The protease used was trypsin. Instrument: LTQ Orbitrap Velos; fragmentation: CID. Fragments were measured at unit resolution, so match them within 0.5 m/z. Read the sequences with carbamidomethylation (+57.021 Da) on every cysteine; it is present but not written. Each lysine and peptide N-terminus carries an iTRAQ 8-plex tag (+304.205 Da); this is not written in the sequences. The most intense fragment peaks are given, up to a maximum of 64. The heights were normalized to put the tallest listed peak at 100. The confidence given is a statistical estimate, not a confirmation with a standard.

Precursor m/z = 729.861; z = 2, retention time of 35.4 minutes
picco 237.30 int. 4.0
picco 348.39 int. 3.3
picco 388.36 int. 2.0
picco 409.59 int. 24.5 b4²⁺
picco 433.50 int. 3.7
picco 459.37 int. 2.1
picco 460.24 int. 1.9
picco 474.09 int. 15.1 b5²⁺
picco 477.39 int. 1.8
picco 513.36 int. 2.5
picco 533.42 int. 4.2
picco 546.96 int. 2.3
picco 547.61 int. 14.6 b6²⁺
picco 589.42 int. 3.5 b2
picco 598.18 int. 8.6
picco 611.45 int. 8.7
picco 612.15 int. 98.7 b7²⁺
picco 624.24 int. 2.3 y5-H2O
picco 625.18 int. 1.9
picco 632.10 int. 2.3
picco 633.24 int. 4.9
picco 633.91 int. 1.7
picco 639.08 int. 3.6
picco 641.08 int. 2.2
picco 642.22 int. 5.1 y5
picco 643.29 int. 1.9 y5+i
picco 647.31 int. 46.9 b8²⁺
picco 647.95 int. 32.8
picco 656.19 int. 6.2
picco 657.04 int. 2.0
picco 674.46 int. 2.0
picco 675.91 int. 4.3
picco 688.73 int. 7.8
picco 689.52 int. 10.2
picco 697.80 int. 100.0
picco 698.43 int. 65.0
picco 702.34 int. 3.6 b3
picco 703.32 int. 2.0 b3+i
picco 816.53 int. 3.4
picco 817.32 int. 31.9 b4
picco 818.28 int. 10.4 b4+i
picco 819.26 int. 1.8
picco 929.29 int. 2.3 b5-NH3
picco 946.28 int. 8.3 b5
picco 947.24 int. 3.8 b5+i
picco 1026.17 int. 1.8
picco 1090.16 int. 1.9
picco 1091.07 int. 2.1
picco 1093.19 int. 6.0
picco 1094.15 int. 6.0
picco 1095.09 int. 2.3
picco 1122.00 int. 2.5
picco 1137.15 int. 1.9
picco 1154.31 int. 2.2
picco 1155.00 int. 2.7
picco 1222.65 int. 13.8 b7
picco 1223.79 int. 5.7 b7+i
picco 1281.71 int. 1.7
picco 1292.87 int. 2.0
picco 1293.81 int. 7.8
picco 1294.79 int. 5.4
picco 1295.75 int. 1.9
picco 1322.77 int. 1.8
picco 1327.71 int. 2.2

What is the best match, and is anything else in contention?
QRIDEFEAM[+15.9949]
Chance of being right: 0.98